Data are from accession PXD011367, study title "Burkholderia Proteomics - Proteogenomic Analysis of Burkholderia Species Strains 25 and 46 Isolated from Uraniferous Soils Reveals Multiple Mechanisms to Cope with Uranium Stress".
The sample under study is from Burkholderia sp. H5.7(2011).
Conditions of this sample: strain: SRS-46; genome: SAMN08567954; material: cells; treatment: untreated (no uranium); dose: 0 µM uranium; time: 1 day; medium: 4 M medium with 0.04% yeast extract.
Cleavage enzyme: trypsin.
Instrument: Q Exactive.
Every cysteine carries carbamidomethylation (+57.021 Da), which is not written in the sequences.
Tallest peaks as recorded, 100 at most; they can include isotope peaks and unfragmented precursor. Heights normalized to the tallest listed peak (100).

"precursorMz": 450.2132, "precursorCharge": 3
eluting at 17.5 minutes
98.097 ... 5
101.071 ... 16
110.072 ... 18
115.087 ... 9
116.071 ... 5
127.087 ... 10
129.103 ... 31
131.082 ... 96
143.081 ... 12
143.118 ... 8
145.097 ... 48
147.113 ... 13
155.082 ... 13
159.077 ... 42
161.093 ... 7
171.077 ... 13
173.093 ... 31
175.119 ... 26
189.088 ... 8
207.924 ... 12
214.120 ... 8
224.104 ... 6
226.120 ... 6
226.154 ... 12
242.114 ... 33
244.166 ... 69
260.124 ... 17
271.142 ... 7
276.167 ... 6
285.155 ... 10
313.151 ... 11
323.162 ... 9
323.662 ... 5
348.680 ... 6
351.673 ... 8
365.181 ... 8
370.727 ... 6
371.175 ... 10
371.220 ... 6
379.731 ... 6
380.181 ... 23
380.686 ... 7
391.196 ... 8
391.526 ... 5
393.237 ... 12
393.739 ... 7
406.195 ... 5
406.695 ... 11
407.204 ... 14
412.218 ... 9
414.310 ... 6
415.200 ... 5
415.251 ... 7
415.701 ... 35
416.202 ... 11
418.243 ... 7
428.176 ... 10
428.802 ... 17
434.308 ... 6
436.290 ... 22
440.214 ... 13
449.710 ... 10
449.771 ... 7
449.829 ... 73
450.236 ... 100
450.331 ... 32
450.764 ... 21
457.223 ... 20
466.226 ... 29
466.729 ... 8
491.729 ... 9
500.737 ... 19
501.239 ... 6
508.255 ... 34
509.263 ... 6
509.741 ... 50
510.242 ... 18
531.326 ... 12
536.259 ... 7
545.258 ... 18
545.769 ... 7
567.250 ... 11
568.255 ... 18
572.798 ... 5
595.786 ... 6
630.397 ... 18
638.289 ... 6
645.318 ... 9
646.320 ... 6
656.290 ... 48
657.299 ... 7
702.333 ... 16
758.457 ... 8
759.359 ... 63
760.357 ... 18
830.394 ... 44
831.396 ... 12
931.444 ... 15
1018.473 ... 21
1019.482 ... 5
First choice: SATASTAGGHTMTR (99%)
Monoisotopic mass: 1347.6201 Da; Matched intensity: 54%; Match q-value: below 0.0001; From protein: Type VI secretion system (hcp-1, A0A081V0J2); Protein positions: 40-53; Precursor neutral mass: 1347.618 Da; Residues the ladder does not order: S1-A2
Fragment ions:
ion	m/z
y1	175.119
y2	276.167
y3	407.204
y4	508.255
y5	645.318
y5(2+)	323.162
y6	702.333
y6(2+)	351.673
y7	759.359
y7(2+)	380.181
y8	830.394
y8(2+)	415.701
y9	931.444
y9(2+)	466.226
y10	1018.473
y10(2+)	509.741
y11(2+)	545.258
y12(2+)	595.786
b2	159.077
b3	260.124
y7-H2O(2+)	371.175
y8-H2O(2+)	406.695
y9-H2O(2+)	457.223
y10-H2O(2+)	500.737
y11-H2O(2+)	536.259
b3-H2O	242.114
b4-H2O	313.151
a2	131.082
internal AT-CO	145.097
internal AT-H2O	155.082
internal ST-CO	161.093
internal ST-H2O	171.077
internal AT	173.093
internal ST	189.088
imm. H	110.072
y5(2+) isotope	323.662
y7(2+) isotope	380.686
y8(2+) isotope	416.202
y9(2+) isotope	466.729
y10-H2O(2+) isotope	501.239
y4 isotope	509.263
y10(2+) isotope	510.242
y5 isotope	646.320
y7 isotope	760.357
y8 isotope	831.396
y10 isotope	1019.482